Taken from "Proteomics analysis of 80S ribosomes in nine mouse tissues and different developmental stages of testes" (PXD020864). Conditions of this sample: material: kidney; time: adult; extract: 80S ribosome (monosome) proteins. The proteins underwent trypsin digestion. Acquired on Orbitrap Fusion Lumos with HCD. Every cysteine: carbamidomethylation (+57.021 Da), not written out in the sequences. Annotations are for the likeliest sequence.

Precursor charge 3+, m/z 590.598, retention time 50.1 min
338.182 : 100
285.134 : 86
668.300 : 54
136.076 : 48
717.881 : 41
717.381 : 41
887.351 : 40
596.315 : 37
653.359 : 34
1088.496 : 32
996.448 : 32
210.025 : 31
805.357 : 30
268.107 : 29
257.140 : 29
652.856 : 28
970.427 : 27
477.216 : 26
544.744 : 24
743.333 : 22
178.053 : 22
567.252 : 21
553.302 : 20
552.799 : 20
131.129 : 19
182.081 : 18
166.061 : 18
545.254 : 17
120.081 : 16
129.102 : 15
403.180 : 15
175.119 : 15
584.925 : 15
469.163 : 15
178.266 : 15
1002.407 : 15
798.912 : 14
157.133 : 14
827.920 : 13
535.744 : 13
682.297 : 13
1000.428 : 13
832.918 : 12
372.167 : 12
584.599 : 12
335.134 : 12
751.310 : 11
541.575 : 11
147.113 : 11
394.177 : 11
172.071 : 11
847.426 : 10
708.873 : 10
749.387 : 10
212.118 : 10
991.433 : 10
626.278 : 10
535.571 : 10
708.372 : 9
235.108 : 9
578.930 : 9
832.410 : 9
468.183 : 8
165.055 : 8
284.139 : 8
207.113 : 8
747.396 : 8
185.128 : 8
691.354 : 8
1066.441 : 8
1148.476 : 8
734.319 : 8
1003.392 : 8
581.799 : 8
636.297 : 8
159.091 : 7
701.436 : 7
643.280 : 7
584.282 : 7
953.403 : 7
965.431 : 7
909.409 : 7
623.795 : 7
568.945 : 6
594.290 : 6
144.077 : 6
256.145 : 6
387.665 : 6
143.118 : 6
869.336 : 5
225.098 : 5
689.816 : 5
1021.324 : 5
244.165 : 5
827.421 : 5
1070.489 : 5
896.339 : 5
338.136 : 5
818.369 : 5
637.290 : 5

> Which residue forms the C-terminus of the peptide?
Arginine, written R.

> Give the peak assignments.
175.12 y1 | 338.18 y2 | 567.25 y5 | 668.30 y6 | 805.36 y7 | 403.18 y7(2+) | 991.43 y8 | 1088.50 y9 | 544.74 y9(2+) | 626.28 y10(2+) | 743.33 y12(2+) | 541.58 y13(3+) | 285.13 b2 | 372.17 b3 | 682.30 b5 | 965.43 b7 | 394.18 y7-H2O(2+) | 1070.49 y9-H2O | 535.74 y9-H2O(2+) | 734.32 y12-H2O(2+) | 257.14 a2 | 584.60 precursor-H2O(3+) | 584.93 precursor-NH3(3+) | 120.08 imm(F) | 136.08 imm(Y) | 159.09 imm(W)

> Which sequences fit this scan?
FHSFYPWHTGGDYR (prob. 0.99)
Likely interfering peptide: ALSCLESSWK [z=2] - 147.11 y1 | 185.13 b2 | 636.30 y5 | 749.39 y6 | 909.41 y7 | 996.45 y8